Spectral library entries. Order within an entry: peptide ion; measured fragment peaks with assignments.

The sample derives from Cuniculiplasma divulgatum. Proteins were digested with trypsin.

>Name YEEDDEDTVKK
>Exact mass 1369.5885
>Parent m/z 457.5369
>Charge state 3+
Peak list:
- 136.072 (230),
- 136.074 (22) imm(Y),
- 217.079 (28),
- 231.095 (19),
- 238.872 (23),
- 265.114 (99) a2,
- 274.892 (19),
- 275.206 (51) y2,
- 293.108 (24),
- 293.110 (45) b2,
- 296.841 (48),
- 310.829 (22),
- 315.847 (37),
- 316.848 (289),
- 317.845 (42),
- 318.848 (45),
- 323.798 (21),
- 329.819 (27),
- 334.813 (27),
- 334.860 (107),
- 339.829 (25),
- 342.845 (24),
- 343.807 (257),
- 359.779 (48),
- 360.099 (23),
- 388.775 (25),
- 400.983 (20),
- 424.217 (33),
- 439.810 (40),
- 441.801 (294),
- 443.800 (32),
- 475.223 (47) y8++,
- 530.747 (67) y9-H2O++,
- 531.241 (39) y9-NH3++,
- 540.744 (21),
- 590.351 (27) y5,
- 595.261 (43) y10-H2O++,
- 595.774 (23),
- 604.271 (91) y10++,
- 654.282 (50),
- 687.312 (55),
- 696.789 (29),
- 697.781 (20),
- 698.292 (25),
- 798.358 (27),
- 801.707 (56),
- 808.000 (41),
- 814.670 (26),
- 949.454 (20) y8,
- 1078.492 (134) y9,
- 1078.506 (34),
- 1207.555 (24) y10,
- 1370.589 (999) p
END
Posterior probability: 0.99